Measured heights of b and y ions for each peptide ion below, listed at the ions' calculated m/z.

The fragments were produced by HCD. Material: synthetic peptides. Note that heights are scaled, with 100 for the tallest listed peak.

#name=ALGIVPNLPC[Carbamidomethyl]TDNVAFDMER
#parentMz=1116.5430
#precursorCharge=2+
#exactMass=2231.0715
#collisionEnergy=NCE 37
175.119|19% y1
185.128|23% b2
242.150|79% b3
304.162|3% y2
355.234|28% b4
435.202|54% y3
550.229|11% y4
697.297|9% y5
727.806|11% y12++
768.334|23% y6
784.348|2% y13++
867.403|7% y7
981.446|61% y8
1096.473|11% y9
1197.521|16% y10
1357.551|13% y11
1454.604|100% y12
1567.688|11% y13
1681.731|6% y14
1778.784|61% y15
1877.852|5% y16

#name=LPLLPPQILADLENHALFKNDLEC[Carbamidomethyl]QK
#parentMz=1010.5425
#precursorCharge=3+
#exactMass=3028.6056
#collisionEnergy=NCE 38
147.113|2% y1
211.144|100% b2
275.171|4% y2
324.228|64% b3
435.202|16% y3
437.312|11% b4
564.245|7% y4
677.329|9% y5
792.356|5% y6
906.399|9% y7
1034.494|7% y8
1181.562|8% y9
1294.646|6% y10
1365.683|4% y11
1502.742|2% y12
1616.785|2% y13

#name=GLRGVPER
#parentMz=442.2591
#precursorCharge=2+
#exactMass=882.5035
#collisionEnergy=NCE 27
171.113|10% b2
175.119|100% y1
290.682|8% b6++
327.214|15% b3
355.203|2% b7++
357.206|7% y6++
384.235|3% b4
401.214|37% y3
413.748|3% y7++
483.304|49% b5
500.283|5% y4
557.304|48% y5
709.399|90% b7

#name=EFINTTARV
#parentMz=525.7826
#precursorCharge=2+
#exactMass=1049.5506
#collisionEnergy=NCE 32
118.086|8% y1
274.187|4% y2
277.118|30% b2
345.224|10% y3
446.272|23% y4
547.320|39% y5
605.293|2% b5
661.363|100% y6
774.447|49% y7
921.515|3% y8

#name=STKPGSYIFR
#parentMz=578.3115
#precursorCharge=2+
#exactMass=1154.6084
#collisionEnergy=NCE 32
175.119|3% y1
189.087|2% b2
317.182|1% b3
322.187|1% y2
414.235|1% b4
420.224|6% y7++
435.271|1% y3
484.272|11% y8++
534.795|1% y9++
598.335|1% y4
685.367|2% y5
721.352|1% b7
742.388|8% y6
834.436|1% b8
839.441|100% y7
967.536|3% y8
1068.584|1% y9

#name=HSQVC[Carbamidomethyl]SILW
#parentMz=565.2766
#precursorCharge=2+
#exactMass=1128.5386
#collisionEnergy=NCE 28
205.097|100% y1
225.098|1% b2
226.616|1% b4++
306.632|2% b5++
318.181|63% y2
350.148|6% b6++
353.157|4% b3
406.690|3% b7++
452.225|9% b4
463.232|1% b8++
612.256|11% b5
699.288|29% b6
812.372|66% b7
925.456|56% b8

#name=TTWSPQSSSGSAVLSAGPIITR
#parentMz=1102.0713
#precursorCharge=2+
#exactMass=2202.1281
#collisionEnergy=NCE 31
175.119|13% y1
203.103|20% b2
276.167|26% y2
389.182|11% b3
389.251|17% y3
476.214|16% b4
502.335|2% y4
573.267|2% b5
599.388|26% y5
656.409|71% y6
701.325|3% b6
727.446|41% y7
788.357|3% b7
814.478|97% y8
815.942|2% y17++
864.468|87% y18++
907.984|9% y19++
927.562|100% y9
1026.631|48% y10
1097.668|38% y11
1177.512|2% b12
1184.700|28% y12
1241.721|58% y13
1328.753|63% y14
1415.785|60% y15
1502.817|79% y16
1630.876|15% y17
1727.929|79% y18
1814.961|13% y19

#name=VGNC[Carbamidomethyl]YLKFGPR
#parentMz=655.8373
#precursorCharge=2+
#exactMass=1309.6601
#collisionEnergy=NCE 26
136.074|22% imm Y
157.097|5% b2
175.119|7% y1
271.140|11% b3
272.172|49% y2
329.193|34% y3
431.171|10% b4
476.262|47% y4
520.255|1% b9++
520.771|23% y8++
577.792|56% y9++
594.234|6% b5
604.357|38% y5
606.303|100% y10++
707.318|7% b6
717.441|36% y6
835.413|5% b7
880.504|31% y7
982.482|11% b8
1040.535|22% y8
1154.578|6% y9
1211.599|5% y10

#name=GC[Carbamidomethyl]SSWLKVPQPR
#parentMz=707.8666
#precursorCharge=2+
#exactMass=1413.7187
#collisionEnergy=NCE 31
175.119|5% y1
218.059|15% b2
272.172|12% y2
305.091|5% b3
362.727|2% y6++
392.123|3% b4
400.230|4% y3
419.269|1% y7++
497.283|100% y4
512.309|9% y8++
555.825|9% y9++
578.203|5% b5
596.352|58% y5
599.341|14% y10++
679.356|7% y11++
691.287|6% b6
724.446|75% y6
819.382|3% b7
837.531|48% y7
918.450|23% b8
1015.503|2% b9
1023.610|18% y8
1110.642|9% y9
1143.562|3% b10
1197.674|12% y10

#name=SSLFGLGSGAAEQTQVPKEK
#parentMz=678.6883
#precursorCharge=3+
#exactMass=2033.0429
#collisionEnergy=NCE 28
147.113|5% y1
175.071|7% b2
276.155|2% y2
288.155|15% b3
404.250|1% y3
435.224|5% b4
492.245|2% b5
501.303|57% y4
579.312|4% y10++
600.372|10% y5
605.329|1% b6
614.830|3% y11++
643.341|10% y12++
686.857|14% y13++
715.368|67% y14++
728.430|2% y6
771.910|18% y15++
800.420|100% y16++
829.478|8% y7
873.955|77% y17++
930.497|9% y18++
957.536|9% y8
1086.579|7% y9
1157.616|7% y10
1228.653|2% y11
1285.675|4% y12
1372.707|1% y13

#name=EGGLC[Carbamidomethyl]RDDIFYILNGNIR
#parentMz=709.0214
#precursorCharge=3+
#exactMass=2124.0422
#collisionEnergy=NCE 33
175.119|9% y1
187.071|2% b2
244.093|1% b3
288.203|2% y2
343.701|1% y6++
402.246|2% y3
452.185|5% b8++
459.267|23% y4
481.775|1% y8++
508.727|5% b9++
573.310|76% y5
582.261|6% b10++
663.793|4% b11++
669.364|7% y11++
673.309|1% b6
686.394|100% y6
788.336|1% b7
799.478|47% y7
862.409|1% b15++
884.944|2% y14++
903.362|31% b8
941.486|1% y15++
962.542|29% y8
969.996|1% y16++
1016.447|27% b9
1109.610|7% y9
1163.515|30% b10
1326.578|15% b11
1439.662|3% b12